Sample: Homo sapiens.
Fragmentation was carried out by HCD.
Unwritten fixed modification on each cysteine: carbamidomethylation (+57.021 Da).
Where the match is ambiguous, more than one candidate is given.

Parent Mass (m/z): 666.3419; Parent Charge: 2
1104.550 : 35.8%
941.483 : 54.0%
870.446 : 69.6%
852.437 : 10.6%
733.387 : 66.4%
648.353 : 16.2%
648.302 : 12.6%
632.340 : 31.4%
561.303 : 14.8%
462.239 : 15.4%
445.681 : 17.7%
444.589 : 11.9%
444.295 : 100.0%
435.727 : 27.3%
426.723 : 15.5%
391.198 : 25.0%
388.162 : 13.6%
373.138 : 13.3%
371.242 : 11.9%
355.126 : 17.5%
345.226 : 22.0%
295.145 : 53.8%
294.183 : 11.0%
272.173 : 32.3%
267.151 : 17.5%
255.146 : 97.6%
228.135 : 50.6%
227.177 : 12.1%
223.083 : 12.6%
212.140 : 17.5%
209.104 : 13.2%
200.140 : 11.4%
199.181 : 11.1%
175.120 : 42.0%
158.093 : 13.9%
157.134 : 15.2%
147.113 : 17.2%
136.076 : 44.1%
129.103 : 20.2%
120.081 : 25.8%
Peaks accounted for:
136.076	imm. Y
158.093	y1-NH3+
175.120	y1+
200.140	a2+
209.104	internal AH
228.135	b2+
345.226	y3+
391.198	b3+
426.723	y8-H2O++
435.727	y8++
462.239	b4+
561.303	y5+
632.340	y6+
733.387	y7+
852.437	y8-H2O+
870.446	y8+
941.483	y9+
1104.550	y10+
Rank 1: (carb)-AIYAHTASEGLR (prob. 99%)
Calculated mass: 1330.6630 Da
Bond coverage: 8 of 11
Protein match: Collagen alpha-1(XIV) chain (COL14A1, Q05707)
Residues: 424-435
Observed mass: 1330.669 Da
Residues whose order the peaks leave open: A1-I2, S8-E9, G10-L11